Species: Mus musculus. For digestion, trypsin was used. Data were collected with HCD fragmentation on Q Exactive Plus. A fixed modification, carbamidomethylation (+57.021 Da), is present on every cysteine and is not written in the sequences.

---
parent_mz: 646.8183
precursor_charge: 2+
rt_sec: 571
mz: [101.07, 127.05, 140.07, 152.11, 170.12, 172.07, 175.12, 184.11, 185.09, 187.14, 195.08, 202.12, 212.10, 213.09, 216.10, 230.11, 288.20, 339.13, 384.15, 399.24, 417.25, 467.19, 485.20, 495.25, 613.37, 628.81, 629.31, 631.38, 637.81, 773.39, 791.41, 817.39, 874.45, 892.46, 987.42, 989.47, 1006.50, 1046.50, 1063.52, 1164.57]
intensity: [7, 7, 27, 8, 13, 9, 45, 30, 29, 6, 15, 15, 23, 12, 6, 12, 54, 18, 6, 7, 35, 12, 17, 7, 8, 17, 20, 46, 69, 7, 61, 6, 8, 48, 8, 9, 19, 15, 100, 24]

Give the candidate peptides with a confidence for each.
1. QTGNTCK(+86.04)ELR (prob. 90%)

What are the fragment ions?
m/z 1063.52: y(8)
m/z 637.81: prec-H2O++
m/z 791.41: y(5)
m/z 288.20: y(2)
m/z 892.46: y(6)
m/z 631.38: y(4)
m/z 175.12: y(1)
m/z 417.25: y(3)
m/z 1164.57: y(9)
m/z 212.10: b(2)-H2O
m/z 1006.50: y(7)
m/z 485.20: b(5)-NH3
m/z 202.12: a(2)
m/z 1046.50: y(8)-NH3
m/z 213.09: b(2)-NH3
m/z 230.11: b(2)
m/z 172.07: internal GN
m/z 989.47: y(7)-NH3
m/z 987.42: b(8)-H2O
m/z 874.45: y(6)-H2O
m/z 613.37: y(4)-H2O
m/z 773.39: y(5)-H2O
m/z 399.24: y(3)-H2O
m/z 101.07: a(1)
m/z 495.25: y(7)-NH3++
m/z 216.10: internal NT
m/z 384.15: b(4)-NH3